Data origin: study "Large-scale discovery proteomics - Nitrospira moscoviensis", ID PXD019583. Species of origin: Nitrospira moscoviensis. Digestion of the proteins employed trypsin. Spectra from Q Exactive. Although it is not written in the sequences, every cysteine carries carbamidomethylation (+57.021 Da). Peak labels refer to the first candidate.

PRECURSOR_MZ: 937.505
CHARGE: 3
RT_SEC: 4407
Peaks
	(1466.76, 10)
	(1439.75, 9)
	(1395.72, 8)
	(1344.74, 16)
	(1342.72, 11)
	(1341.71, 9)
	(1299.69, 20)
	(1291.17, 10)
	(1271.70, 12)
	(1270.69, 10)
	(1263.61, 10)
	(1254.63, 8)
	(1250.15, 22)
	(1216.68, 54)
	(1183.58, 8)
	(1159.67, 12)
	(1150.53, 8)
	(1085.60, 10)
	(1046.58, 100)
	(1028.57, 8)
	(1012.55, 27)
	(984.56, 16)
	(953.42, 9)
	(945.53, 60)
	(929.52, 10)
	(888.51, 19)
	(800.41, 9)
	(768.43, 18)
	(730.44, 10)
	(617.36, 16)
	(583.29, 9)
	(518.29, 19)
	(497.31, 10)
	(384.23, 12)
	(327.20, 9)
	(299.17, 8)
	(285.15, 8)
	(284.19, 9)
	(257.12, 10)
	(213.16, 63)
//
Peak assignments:
- 518.29: y4
- 617.36: y5
- 730.44: y6
- 888.51: y8
- 945.53: y9
- 1046.58: y10
- 1159.67: y11
- 1216.68: y12
- 1344.74: y13
- 1250.15: y24²⁺
- 1299.69: y25²⁺
- 213.16: b2
- 768.43: b7
- 1012.55: b9
- 1395.72: b13
- 1466.76: b14
- 1028.57: y10-H2O
- 1291.17: y25-NH3²⁺
- 984.56: a9
- 257.12: internal GQA
- 299.17: internal QGI
Top candidate: IVVGENRPFPTGQAQGITGGTLVTIER, 99%
Mods: none
Intensity explained: 75%
Protein: Putative general secretion pathway protein D (NITMOv2_4575, A0A0K2GJ26)
Precursor neutral mass: 2809.493 Da